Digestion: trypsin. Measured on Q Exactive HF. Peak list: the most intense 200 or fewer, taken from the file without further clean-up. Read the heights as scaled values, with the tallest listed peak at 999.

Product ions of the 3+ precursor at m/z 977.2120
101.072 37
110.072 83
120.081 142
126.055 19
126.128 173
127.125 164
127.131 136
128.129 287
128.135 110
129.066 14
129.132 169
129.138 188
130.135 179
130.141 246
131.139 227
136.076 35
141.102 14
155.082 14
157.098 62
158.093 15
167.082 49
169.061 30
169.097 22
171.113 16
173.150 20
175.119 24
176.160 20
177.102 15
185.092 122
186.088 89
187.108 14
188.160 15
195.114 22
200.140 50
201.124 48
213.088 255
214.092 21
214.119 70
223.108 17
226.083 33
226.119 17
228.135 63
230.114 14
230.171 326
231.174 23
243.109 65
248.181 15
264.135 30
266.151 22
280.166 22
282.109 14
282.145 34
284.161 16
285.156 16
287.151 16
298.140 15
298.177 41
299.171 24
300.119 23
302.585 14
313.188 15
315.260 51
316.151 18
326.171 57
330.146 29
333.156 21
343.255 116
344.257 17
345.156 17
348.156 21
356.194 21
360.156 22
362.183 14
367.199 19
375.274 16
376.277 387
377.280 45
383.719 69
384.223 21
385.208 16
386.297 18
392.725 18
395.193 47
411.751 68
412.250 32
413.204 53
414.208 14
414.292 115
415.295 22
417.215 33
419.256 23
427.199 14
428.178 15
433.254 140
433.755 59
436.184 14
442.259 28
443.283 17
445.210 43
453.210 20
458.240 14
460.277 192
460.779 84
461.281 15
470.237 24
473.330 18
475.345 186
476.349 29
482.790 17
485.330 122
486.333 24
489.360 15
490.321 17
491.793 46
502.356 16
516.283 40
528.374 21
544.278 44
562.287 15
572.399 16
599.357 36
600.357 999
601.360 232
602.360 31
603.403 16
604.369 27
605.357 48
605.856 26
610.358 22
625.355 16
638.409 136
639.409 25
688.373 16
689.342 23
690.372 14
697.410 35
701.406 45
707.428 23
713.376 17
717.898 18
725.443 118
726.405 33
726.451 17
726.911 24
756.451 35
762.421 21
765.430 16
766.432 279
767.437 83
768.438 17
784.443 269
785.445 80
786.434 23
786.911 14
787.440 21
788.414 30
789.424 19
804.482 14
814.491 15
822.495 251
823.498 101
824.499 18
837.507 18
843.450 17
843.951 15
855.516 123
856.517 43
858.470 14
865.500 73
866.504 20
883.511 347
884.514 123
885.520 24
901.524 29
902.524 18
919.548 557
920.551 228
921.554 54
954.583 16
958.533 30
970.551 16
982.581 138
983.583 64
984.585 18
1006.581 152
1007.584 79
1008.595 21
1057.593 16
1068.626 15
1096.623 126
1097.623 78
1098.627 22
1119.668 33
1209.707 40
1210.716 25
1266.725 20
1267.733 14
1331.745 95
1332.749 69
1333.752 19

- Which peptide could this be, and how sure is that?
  {"[TMT6plex]-LAADPSVVNLGQGFPDISPPSYVK[TMT6plex]": 0.99}

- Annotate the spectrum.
    600.357 b4
  919.548 y6
  376.277 y1
  883.511 b7
  230.171 cleaved tag
  128.129 reporter
  766.432 b6-H2O
  784.443 b6
  213.088 int(DP)
  822.495 y5
  130.141 reporter
  601.360 b4 isotope
  920.551 y6 isotope
  131.139 reporter
  460.277 y6++
  129.138 reporter
  475.345 y2
  130.135 reporter
  126.128 reporter
  129.132 reporter
  127.125 reporter
  1006.581 y7
  120.081 imm. F
  982.581 b8
  127.131 reporter
  638.409 y3
  1096.623 b9
  884.514 b7 isotope
  855.516 a7
  485.330 b3
  185.092 int(PS)
  725.443 y4
  343.255 b1
  414.292 b2
  128.135 reporter
  823.498 y5 isotope
  1331.745 y10
  186.088 int(GQ)
  460.779 y6++ isotope
  767.437 b6-H2O isotope
  785.445 b6 isotope
  1007.584 y7 isotope
  1097.623 b9 isotope
  865.500 b7-H2O
  214.119 int(VN)
  1332.749 y10 isotope
  411.751 y5++
  243.109 int(GQG)
  983.583 b8 isotope
  228.135 int(NL)
  157.098 int(PS-CO)
  326.171 int(PDI)
  921.554 y6 2nd isotope
  413.204 int(PDIS)
  315.260 a1
  200.140 int(NL-CO)
  167.082 int(PS-H2O)
  201.124 int(IS)
  377.280 y1 isotope
  544.278 int(PPSYV)
  445.210 int(PPSY)
  856.517 a7 isotope
  298.177 int(ISP)
  1209.707 b10
  101.072 imm. Q
  136.076 imm. Y
  697.410 b5
  756.451 a6
  282.145 int(SPP)
  1119.668 y8
  412.250 y5++ isotope
  602.360 b4 2nd isotope
  264.135 int(SPP-H2O)
  330.146 int(PSY-H2O)
  476.349 y2 isotope
  639.409 y3 isotope
  1210.716 b10 isotope
  885.520 b7 2nd isotope
  486.333 b3 isotope
  299.171 int(LGQ)
  707.428 y4-H2O
  231.174 cleaved tag isotope
  300.119 int(DPS)
  280.166 int(ISP-H2O)
  195.114 int(PP)
  1098.627 b9 2nd isotope
  266.151 int(PSV-H2O)
  360.156 int(FPD)
  415.295 b2 isotope
  610.358 int(PSVVNL)
  169.097 int(SV-H2O)
  214.092 int(DP) isotope
  348.156 int(PSY)
  356.194 int(LGQG)
  384.223 int(VNLG)
  1008.595 y7 2nd isotope
  333.156 int(QGF)
  1266.725 b11
  866.504 b7-H2O isotope
  1333.752 y10 2nd isotope
  824.499 y5 2nd isotope
  386.297 a2
  316.151 int(DIS)
  984.585 b8 2nd isotope
  768.438 b6-H2O 2nd isotope
  344.257 b1 isotope
  726.451 y4 isotope
  284.161 int(PSV)
  171.113 int(LG)
  954.583 a8
  285.156 int(NLG)
  298.140 int(DIS-H2O)
  461.281 y6++ 2nd isotope
  1068.626 a9
  313.188 int(VVN)
  158.093 int(GQ-CO)
  804.482 y5-H2O
  282.109 int(DPS-H2O)
  1267.733 b11 isotope
  187.108 int(SV)
  414.208 int(PDIS) isotope

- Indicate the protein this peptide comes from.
  Kynurenine--oxoglutarate transaminase 3 (Kyat3, Q71RI9), residues 60 to 83.